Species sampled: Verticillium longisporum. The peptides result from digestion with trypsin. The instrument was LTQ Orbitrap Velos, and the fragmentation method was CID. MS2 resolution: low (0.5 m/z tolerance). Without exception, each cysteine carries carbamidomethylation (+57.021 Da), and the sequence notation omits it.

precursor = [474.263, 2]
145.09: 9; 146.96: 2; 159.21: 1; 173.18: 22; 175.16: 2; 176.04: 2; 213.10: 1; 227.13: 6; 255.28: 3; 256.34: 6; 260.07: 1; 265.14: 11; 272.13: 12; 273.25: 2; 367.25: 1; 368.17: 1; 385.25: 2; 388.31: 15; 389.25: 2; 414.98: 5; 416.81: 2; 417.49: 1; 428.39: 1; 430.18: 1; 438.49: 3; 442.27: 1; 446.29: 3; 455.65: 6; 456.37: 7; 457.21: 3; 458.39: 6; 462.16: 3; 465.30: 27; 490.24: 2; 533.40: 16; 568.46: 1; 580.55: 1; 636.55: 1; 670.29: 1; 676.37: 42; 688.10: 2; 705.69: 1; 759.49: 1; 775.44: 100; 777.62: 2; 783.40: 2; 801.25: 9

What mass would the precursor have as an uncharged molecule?
946.511 Da, which is the difference m/z − 1.00728 multiplied by 2.

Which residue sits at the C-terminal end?
K, lysine.

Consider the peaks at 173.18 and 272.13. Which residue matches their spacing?
The residue mass of valine (V) is 99.07, which matches the gap of 98.95.

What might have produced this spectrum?
TAVE(me)SWLK
Confidence: 90%

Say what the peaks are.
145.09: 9 a2; 146.96: 2 none; 159.21: 1 none; 173.18: 22 b2; 175.16: 2 none; 176.04: 2 none; 213.10: 1 none; 227.13: 6 none; 255.28: 3 none; 256.34: 6 none; 260.07: 1 none; 265.14: 11 none; 272.13: 12 b3; 273.25: 2 none; 367.25: 1 none; 368.17: 1 none; 385.25: 2 none; 388.31: 15 y6^2; 389.25: 2 none; 414.98: 5 none; 416.81: 2 none; 417.49: 1 none; 428.39: 1 none; 430.18: 1 none; 438.49: 3 none; 442.27: 1 none; 446.29: 3 y3; 455.65: 6 none; 456.37: 7 none; 457.21: 3 none; 458.39: 6 none; 462.16: 3 none; 465.30: 27 prec-H2O^2; 490.24: 2 none; 533.40: 16 y4; 568.46: 1 none; 580.55: 1 none; 636.55: 1 none; 670.29: 1 none; 676.37: 42 y5; 688.10: 2 none; 705.69: 1 none; 759.49: 1 none; 775.44: 100 y6; 777.62: 2 none; 783.40: 2 none; 801.25: 9 b7

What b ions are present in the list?
b2, b3 and b7.

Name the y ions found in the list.
y3, y4, y5 and y6.